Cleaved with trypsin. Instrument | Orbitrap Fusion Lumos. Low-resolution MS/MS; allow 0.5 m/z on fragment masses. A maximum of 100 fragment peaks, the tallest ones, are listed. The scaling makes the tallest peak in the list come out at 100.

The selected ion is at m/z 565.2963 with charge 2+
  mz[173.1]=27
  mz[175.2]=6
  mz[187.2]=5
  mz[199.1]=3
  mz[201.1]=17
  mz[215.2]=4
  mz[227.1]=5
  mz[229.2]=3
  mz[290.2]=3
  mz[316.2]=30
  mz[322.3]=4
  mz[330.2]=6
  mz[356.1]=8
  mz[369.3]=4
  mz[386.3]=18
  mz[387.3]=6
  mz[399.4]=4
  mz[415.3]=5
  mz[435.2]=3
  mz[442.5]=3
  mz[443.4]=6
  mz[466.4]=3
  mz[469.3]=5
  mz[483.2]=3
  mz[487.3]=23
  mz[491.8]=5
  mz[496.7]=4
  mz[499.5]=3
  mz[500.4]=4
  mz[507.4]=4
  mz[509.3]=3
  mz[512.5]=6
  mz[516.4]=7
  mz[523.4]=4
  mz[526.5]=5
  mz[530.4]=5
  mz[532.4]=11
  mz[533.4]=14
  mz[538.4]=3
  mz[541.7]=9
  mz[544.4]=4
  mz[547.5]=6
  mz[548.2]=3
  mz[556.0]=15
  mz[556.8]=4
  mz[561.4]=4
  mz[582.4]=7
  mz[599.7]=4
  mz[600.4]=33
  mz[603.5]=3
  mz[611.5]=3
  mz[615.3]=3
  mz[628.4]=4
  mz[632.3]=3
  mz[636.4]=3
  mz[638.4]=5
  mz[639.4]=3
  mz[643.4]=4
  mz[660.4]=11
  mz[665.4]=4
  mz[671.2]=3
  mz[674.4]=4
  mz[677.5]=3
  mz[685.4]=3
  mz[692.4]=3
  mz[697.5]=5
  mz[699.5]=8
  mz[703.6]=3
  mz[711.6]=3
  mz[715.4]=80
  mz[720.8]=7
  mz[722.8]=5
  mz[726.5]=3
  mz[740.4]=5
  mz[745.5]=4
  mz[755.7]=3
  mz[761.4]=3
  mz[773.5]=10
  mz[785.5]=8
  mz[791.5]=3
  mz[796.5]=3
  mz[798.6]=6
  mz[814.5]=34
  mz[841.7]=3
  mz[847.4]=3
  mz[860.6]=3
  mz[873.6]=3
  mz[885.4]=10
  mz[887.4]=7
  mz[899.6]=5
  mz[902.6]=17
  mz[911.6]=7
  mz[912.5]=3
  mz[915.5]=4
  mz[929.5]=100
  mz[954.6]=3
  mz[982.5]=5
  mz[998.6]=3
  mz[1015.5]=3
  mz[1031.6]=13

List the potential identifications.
{"SLDVDLTPNR": "99%"}

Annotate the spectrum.
173.1 [a2]; 175.2 [y1]; 201.1 [b2]; 316.2 [b3]; 369.3 [y3-NH3]; 386.3 [y3]; 415.3 [b4]; 469.3 [y4-H2O]; 487.3 [y4]; 582.4 [y5-H2O]; 600.4 [y5]; 643.4 [b6]; 715.4 [y6]; 796.5 [y7-H2O]; 814.5 [y7]; 929.5 [y8]

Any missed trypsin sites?
No.